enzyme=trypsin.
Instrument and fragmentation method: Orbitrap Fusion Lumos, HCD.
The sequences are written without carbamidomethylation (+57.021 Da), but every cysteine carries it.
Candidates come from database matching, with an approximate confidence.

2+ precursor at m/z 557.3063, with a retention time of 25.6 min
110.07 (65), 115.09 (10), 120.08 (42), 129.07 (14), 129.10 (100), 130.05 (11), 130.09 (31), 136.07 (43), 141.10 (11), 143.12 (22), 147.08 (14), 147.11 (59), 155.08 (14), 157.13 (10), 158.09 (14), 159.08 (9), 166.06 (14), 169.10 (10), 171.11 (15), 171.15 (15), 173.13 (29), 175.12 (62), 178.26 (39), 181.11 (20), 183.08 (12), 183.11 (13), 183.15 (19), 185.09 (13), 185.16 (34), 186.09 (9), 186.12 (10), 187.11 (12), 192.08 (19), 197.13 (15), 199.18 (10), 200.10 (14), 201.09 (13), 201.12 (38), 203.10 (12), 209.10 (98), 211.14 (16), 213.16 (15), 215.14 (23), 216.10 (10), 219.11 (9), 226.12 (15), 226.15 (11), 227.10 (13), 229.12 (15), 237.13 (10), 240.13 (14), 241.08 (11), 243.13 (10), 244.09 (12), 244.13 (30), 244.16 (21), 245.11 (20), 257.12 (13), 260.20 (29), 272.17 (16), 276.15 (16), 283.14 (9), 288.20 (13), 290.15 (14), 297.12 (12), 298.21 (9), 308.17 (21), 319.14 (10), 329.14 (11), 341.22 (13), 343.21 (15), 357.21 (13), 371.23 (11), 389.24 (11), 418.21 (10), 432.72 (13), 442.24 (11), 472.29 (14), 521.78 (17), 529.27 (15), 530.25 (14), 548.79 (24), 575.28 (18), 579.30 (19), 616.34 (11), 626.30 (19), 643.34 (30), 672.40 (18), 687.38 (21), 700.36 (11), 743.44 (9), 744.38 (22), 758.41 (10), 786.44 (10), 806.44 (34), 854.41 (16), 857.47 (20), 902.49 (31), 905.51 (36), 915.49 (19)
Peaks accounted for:
- 147.11: y1 +K
- 260.20: y2 +L
- 389.24: y3 +E
- 806.44: y7
- 905.51: y8 +V
- 521.78: y9++ +H
- 209.10: b2 +AH
- 308.17: b3 +V
- 626.30: b6 +GNF
- 854.41: b8 +VE
- 129.10: y1-H2O
- 130.09: y1-NH3
- 371.23: y3-H2O
- 181.11: a2
- 548.79: p-NH3++
- 319.14: int GNF
- 418.21: int VGNF
- 110.07: imm(H)
- 120.08: imm(F)
Possible peptides:
  AHVGNFVELK (near certain)
Molecular formula: C51H80N14O14
Mass error: +0.2 ppm
Intensity explained: 33%
Cleavages seen: 7 of 9
Precursor neutral mass: 1112.598 Da
Order not fixed by the main ion series: G4-F6